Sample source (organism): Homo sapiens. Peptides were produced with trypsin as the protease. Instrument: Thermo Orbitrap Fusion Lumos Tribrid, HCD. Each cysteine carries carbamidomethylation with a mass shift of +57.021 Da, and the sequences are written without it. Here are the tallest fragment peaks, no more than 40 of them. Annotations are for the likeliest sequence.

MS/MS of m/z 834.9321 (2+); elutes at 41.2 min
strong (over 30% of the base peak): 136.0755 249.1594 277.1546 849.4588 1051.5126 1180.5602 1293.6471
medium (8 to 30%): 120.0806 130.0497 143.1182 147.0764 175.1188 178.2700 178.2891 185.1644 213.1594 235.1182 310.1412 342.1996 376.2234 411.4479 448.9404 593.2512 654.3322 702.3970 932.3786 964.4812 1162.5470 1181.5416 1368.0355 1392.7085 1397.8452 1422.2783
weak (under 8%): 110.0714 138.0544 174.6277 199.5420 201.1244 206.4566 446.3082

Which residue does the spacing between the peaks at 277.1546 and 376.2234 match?
With a residue mass of 99.0684, valine (V) matches the gap of 99.0688.

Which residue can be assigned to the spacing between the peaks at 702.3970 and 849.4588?
Measured gap 147.0618 versus residue mass 147.0684: a match to phenylalanine (F).

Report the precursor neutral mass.
Multiplying (m/z − 1.00728) by 2 gives a neutral mass of 1667.850 Da.

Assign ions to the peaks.
120.0806 immonium F; 136.0755 immonium Y; 175.1188 y_1; 185.1644 IV-CO internal; 213.1594 IV internal; 249.1594 a_2; 277.1546 b_2; 342.1996 VLE internal; 376.2234 b_3; 702.3970 y_6; 849.4588 y_7; 964.4812 y_8; 1051.5126 y_9; 1162.5470 y_10-H2O; 1180.5602 y_10; 1293.6471 y_11; 1392.7085 y_12

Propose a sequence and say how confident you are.
YIVLESDFTNNVVR, probability 99%

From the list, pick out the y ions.
y1, y6, y7, y8, y9, y10, y11 and y12.

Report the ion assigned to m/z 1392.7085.
The peak at m/z 1392.7085 is assigned to y_12, which represents the last 12 residues (VLESDFTNNVVR), charge 1+.

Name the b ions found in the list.
b2 and b3.

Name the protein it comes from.
Lysyl oxidase homolog 1 (LOXL1, Q08397), residues 541 to 554.